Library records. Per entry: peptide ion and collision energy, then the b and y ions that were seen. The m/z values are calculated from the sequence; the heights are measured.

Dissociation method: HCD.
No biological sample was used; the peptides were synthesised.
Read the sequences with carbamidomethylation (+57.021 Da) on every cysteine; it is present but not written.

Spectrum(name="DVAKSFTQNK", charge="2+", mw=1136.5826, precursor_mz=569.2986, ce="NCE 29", ions=[(147.113,176,"y1"),(215.103,508,"b2"),(261.156,272,"y2"),(286.140,160,"b3"),(389.214,70,"y3"),(414.235,69,"b4"),(426.732,314,"y7²⁺"),(462.251,963,"y8²⁺"),(490.262,152,"y4"),(501.267,107,"b5"),(511.785,353,"y9²⁺"),(637.330,213,"y5"),(648.335,54,"b6"),(724.362,1000,"y6"),(749.383,57,"b7"),(852.457,298,"y7"),(877.441,82,"b8"),(923.495,393,"y8"),(991.484,56,"b9")])

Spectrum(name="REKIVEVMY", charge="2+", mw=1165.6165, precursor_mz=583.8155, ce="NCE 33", ions=[(182.081,720,"y1"),(286.151,54,"b2"),(313.122,408,"y2"),(313.703,29,"b5²⁺"),(378.224,120,"b6²⁺"),(427.758,329,"b7²⁺"),(493.279,74,"b8²⁺"),(527.330,174,"b4"),(626.398,264,"b5"),(755.441,1000,"b6"),(854.509,550,"b7"),(985.550,200,"b8")])

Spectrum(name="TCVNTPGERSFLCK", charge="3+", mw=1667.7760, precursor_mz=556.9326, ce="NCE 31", ions=[(147.113,195,"y1"),(262.086,499,"b2"),(307.143,112,"y2"),(361.154,89,"b3"),(547.277,489,"y9²⁺"),(597.800,235,"y10²⁺"),(654.822,654,"y11²⁺"),(681.827,95,"b12²⁺"),(704.356,1000,"y12²⁺"),(784.371,172,"y13²⁺"),(1093.546,198,"y9"),(1194.594,86,"y10")])

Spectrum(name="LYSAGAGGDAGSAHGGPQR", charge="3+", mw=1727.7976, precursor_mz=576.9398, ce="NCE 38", ions=[(175.119,187,"y1"),(277.155,324,"b2"),(303.178,16,"y2"),(326.170,198,"y6²⁺"),(361.688,43,"y7²⁺"),(364.187,121,"b3"),(400.230,131,"y3"),(405.204,60,"y8²⁺"),(433.715,145,"y9²⁺"),(457.252,248,"y4"),(469.234,336,"y10²⁺"),(514.273,1000,"y5"),(526.747,94,"y11²⁺"),(555.258,145,"y12²⁺"),(583.768,370,"y13²⁺"),(619.287,149,"y14²⁺"),(647.798,260,"y15²⁺"),(651.332,672,"y6"),(683.316,82,"y16²⁺"),(722.369,309,"y7"),(726.832,61,"y17²⁺"),(809.401,295,"y8"),(866.423,673,"y9"),(937.460,487,"y10"),(1052.487,147,"y11"),(1109.508,157,"y12"),(1166.530,372,"y13"),(1237.567,43,"y14"),(1294.588,64,"y15")])

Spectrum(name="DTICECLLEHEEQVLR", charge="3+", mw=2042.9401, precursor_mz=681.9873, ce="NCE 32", ions=[(175.119,148,"y1"),(217.082,269,"b2"),(288.203,55,"y2"),(330.166,39,"b3"),(387.211,26,"y6²⁺"),(387.271,38,"y3"),(455.741,117,"y7²⁺"),(490.197,15,"b4"),(515.330,66,"y4"),(520.262,46,"y8²⁺"),(576.804,101,"y9²⁺"),(633.346,87,"y10²⁺"),(644.373,96,"y5"),(713.361,317,"y11²⁺"),(773.415,147,"y6"),(777.883,371,"y12²⁺"),(857.898,1000,"y13²⁺"),(910.474,260,"y7"),(914.440,234,"y14²⁺"),(1039.517,198,"y8"),(1152.601,131,"y9"),(1265.685,33,"y10"),(1425.715,15,"y11")])

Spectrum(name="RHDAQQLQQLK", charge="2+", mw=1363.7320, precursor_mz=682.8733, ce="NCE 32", ions=[(147.113,487,"y1"),(260.197,295,"y2"),(368.678,343,"b6²⁺"),(388.255,199,"y3"),(409.194,348,"b3"),(425.220,276,"b7²⁺"),(480.231,77,"b4"),(489.249,637,"b8²⁺"),(516.314,125,"y4"),(553.279,1000,"b9²⁺"),(608.290,192,"b5"),(609.821,239,"b10²⁺"),(736.349,329,"b6"),(849.433,473,"b7"),(956.552,238,"y8"),(977.491,631,"b8"),(1071.579,88,"y9"),(1105.550,423,"b9"),(1208.638,150,"y10"),(1218.634,195,"b10")])